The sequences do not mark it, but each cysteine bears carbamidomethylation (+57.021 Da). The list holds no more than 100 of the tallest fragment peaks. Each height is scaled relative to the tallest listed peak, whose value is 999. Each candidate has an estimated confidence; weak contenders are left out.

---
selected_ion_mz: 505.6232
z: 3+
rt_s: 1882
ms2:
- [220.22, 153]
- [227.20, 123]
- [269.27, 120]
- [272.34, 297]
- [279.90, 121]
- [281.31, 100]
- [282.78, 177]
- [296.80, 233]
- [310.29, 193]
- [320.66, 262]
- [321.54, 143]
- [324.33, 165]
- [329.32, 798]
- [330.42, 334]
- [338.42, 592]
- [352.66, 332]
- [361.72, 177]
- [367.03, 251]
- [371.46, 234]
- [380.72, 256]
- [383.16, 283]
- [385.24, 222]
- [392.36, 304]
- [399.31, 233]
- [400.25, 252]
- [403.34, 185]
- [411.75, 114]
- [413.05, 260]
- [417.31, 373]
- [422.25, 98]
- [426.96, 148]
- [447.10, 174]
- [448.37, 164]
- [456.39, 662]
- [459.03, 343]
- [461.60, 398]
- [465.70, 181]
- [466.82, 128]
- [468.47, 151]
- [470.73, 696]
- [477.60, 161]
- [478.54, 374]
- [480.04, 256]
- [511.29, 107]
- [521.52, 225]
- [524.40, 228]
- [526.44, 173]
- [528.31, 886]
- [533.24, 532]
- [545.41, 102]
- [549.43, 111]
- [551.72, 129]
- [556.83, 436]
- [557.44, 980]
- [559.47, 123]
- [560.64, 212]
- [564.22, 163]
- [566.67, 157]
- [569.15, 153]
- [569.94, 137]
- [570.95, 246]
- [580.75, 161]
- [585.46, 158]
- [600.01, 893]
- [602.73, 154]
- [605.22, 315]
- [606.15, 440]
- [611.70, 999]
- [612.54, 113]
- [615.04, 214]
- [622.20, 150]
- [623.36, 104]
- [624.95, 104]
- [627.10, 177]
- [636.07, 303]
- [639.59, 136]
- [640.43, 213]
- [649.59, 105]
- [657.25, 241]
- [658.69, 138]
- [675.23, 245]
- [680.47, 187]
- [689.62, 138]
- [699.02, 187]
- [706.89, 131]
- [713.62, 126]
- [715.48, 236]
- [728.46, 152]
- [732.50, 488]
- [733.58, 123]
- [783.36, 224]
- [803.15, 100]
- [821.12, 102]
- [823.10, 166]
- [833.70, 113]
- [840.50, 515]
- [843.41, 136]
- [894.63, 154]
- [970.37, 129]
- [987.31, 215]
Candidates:
1) RAATKFGPETAIPR (prob. 99%)
Chemical formula: C67H111N21O19; Calculated mass: 1513.8365 Da; Error: +7.4 ppm; Backbone bonds with an ion: 8 of 13; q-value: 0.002; Protein match: Coenzyme Q-binding protein COQ10 homolog B, mitochondrial (Coq10a, E9Q3H6); Residues: 236-249; Taxon: Mus musculus; Precursor neutral mass: 1513.848 Da; Stretches of unproven order: R1-T4, P8-E9, P13-R14
Identified fragments: y2 at 272.34, b6(2+) at 338.42, b7(2+) at 367.03, y3 at 385.24, y7(2+) at 392.36, b4 at 400.25, y4 at 456.39, b9(2+) at 480.04, b5 at 528.31, y5 at 557.44, b7 at 732.50, b7 isotope at 733.58, y8 at 840.50

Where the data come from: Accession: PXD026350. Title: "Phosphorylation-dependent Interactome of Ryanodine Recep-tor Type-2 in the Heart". This sample is of Mus musculus origin. Sample details: material: heart ventricle lysate. The protease used was trypsin. Which instrument and fragmentation? LTQ Orbitrap Discovery and CID. Expect fragment mass errors of up to 0.5 m/z.